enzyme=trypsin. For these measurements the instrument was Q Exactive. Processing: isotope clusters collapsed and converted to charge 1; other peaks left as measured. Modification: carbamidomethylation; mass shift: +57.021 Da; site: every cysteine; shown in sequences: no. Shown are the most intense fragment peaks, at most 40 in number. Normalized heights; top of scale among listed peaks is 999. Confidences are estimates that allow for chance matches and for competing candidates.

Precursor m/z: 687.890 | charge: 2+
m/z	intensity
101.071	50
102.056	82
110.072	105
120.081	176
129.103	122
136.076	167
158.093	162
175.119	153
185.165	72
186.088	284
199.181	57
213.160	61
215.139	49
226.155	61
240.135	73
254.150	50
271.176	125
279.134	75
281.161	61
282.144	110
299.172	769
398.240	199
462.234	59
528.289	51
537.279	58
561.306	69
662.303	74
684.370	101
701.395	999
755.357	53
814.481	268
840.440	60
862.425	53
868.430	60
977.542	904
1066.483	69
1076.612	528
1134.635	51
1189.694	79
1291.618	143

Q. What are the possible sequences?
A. NALVYIPITTNR, 0.99

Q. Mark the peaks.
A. 136.076 = immonium Y; 158.093 = a(2); 175.119 = y(1); 185.165 = LV-28 internal; 186.088 = b(2); 213.160 = LV internal; 215.139 = IT internal; 271.176 = a(3); 281.161 = b(3)-18; 282.144 = b(3)-17; 299.172 = b(3); 398.240 = b(4); 561.306 = b(5); 684.370 = y(6)-17; 701.395 = y(6); 814.481 = y(7); 977.542 = y(8); 1076.612 = y(9); 1189.694 = y(10)

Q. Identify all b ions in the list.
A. b2, b3, b4 and b5.

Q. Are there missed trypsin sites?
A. None.